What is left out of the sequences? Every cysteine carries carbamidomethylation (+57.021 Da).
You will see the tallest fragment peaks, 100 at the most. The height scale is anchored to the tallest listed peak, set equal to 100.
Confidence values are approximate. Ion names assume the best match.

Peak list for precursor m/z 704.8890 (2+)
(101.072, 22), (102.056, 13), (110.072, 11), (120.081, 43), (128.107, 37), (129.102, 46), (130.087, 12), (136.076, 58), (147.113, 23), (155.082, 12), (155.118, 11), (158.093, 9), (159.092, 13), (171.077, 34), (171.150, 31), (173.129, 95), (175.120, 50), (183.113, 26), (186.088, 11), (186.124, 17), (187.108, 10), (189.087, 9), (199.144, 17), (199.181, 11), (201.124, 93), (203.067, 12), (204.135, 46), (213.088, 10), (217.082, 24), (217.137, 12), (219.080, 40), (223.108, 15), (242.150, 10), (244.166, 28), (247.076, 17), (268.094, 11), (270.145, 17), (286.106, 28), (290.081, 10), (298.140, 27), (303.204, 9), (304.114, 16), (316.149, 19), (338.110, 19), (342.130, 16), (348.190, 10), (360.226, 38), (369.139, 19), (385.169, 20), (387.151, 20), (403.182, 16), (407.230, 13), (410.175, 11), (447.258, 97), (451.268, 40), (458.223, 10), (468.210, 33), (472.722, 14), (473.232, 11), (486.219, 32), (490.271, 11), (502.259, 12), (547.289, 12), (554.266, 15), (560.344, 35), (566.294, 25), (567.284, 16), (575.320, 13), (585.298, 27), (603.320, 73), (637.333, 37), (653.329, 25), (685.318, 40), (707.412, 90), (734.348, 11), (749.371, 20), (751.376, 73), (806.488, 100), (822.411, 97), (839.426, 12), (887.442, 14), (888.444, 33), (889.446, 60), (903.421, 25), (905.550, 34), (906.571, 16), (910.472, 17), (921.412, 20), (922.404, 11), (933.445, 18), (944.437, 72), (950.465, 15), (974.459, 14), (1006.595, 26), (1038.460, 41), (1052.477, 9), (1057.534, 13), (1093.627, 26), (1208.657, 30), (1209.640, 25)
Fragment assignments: y(1) +K at 147.11; y(2) +G at 204.14; y(3) +V at 303.20; y(4) +G at 360.23; y(5) +S at 447.26; y(6) +I at 560.34; y(7) +F at 707.41; y(8) +V at 806.49; y(9) +V at 905.55; y(10) +T at 1006.60; y(11) +S at 1093.63; y(12) +D at 1208.66; b(2) +VT at 201.12; b(3) +D at 316.15; b(4) +S at 403.18; y(1)-H2O at 129.10; y(1)-NH3 at 130.09; y(2)-H2O at 186.12; y(2)-NH3 at 187.11; b(2)-H2O at 183.11; b(3)-H2O at 298.14; b(4)-H2O at 385.17; b(5)-H2O at 486.22; a(2) at 173.13; internal-TDS-H2O at 286.11; internal-TDS at 304.11; internal-FIS at 348.19; F immonium at 120.08
Match: VTDSTVVFISGVGK - 99%
Calculated monoisotopic mass: 1407.7609 Da; Explained intensity: 39%; Backbone bonds with an ion: 12 of 13; From protein: NAD(P)-binding protein (SMACR_12125, A0A8S9A100); Species: Sordaria macrospora; Neutral mass: 1407.763 Da

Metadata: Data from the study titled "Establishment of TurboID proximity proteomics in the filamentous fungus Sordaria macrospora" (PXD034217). Sample from Sordaria macrospora. Conditions of this sample: material: mycelium; medium: Sordaria Westergaard's medium with 50 nM biotin and 40 mg/L arginine; time: 4 days growth; treatment: biotin boost 10 µM, 30 min; extract: biotin affinity purification (Strep-Tactin). Proteolysis: trypsin. MS used: Q Exactive HF. Note that fragments of known charge are reported as if singly charged.